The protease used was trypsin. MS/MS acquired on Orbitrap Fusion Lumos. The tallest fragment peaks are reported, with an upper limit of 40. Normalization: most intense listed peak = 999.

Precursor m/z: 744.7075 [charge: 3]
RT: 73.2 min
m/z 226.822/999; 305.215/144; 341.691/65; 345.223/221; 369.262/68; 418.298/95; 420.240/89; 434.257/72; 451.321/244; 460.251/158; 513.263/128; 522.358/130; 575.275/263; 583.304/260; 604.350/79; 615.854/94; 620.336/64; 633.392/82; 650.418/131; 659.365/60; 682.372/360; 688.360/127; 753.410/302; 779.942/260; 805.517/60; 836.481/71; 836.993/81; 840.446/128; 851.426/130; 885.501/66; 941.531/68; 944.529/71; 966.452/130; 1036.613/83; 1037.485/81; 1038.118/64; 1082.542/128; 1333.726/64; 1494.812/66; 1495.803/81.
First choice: [+304.2071]-DYVASQGGLADYIN[+0.9840]DIGR [very strong, 99%]
Bonds covered: 13 of 17
Species: Bdellovibrio bacteriovorus
Order not fixed by the main ion series: Q6-G8, I16-R18
Annotated peaks:
b3 682.372
b4 753.410
y5 575.275
b2 583.304
y3 345.223
y4 460.251
tag ion 305.215
y8 966.452
y7 851.426
b5 840.446
b8 1082.542
y6 688.360
b1 420.240
y9 1037.485